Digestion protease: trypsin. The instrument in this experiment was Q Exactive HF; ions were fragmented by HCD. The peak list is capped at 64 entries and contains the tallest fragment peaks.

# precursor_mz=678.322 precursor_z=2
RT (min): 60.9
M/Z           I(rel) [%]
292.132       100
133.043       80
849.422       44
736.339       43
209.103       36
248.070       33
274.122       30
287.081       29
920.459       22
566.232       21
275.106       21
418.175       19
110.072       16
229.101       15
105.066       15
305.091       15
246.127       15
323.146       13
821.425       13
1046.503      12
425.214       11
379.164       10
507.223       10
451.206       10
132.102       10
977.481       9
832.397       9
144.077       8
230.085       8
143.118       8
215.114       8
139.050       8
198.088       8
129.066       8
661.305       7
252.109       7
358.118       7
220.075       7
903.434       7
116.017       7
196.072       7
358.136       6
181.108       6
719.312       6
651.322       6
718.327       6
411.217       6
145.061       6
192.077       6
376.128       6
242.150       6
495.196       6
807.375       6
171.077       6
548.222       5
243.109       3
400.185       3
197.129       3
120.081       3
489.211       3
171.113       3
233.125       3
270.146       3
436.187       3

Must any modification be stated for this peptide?
Affirmative: carbamidomethylation on C12.

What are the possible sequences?
1. AHNQDLGLAGSC[+57.0215]L | 99%

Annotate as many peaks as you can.
Imm-H (110.072), int AG (129.066), y1 (132.102), Imm-C(cam) (133.043), int LG-CO (143.118), int GS (145.061), int LG (171.113), a2 (181.108), b2 (209.103), int NQ-CO (215.114), int SC[+57.0215]-CO (220.075), int GLA (242.150), int NQ (243.109), int SC[+57.0215] (248.070), int HN (252.109), y2-H2O (274.122), int GSC[+57.0215]-H2O (287.081), y2 (292.132), int GSC[+57.0215] (305.091), b3 (323.146), int NQD (358.136), int AGSC[+57.0215] (376.128), y3 (379.164), y4-H2O (418.175), b8++ (425.214), y4 (436.187), b4 (451.206), y5-H2O (489.211), int HNQD (495.196), y5 (507.223), b5-H2O (548.222), b5 (566.232), b6-H2O (661.305), b7-H2O (718.327), b7-NH3 (719.312), b7 (736.339), a8 (821.425), b8-NH3 (832.397), b8 (849.422), b9-NH3 (903.434), b9 (920.459), b10 (977.481), b11-H2O (1046.503)

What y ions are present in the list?
y1, y2, y3, y4 and y5.